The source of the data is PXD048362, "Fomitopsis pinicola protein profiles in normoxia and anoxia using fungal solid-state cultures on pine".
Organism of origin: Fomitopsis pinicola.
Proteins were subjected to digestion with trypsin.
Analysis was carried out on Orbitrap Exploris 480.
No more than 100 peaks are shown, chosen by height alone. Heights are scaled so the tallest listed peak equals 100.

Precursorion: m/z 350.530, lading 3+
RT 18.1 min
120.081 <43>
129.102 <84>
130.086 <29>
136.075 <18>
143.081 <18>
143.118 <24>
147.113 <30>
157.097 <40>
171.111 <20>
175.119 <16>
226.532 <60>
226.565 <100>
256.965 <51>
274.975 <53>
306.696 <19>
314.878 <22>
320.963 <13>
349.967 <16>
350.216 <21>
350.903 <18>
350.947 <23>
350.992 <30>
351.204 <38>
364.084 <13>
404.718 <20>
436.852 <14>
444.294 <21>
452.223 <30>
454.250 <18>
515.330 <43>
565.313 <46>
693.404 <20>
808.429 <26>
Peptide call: AAVDKINYR
P(correct): 0.99
Next best: none
Modified residues: none
Formula: C46H76N14O14
Cleavages seen: 6 of 8
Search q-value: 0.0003
From protein: Mannosyltransferase (FOMPIDRAFT_143114, S8EAA4)
Neutral mass: 1048.568 Da
Residues whose order the peaks leave open: N7-Y8
Ions assigned: immonium Y (136.075) | b2 (143.081) | y1 (175.119) | y6^2 (404.718) | y3 (452.223) | y7^2 (454.250) | y4 (565.313) | y5 (693.404) | y6 (808.429)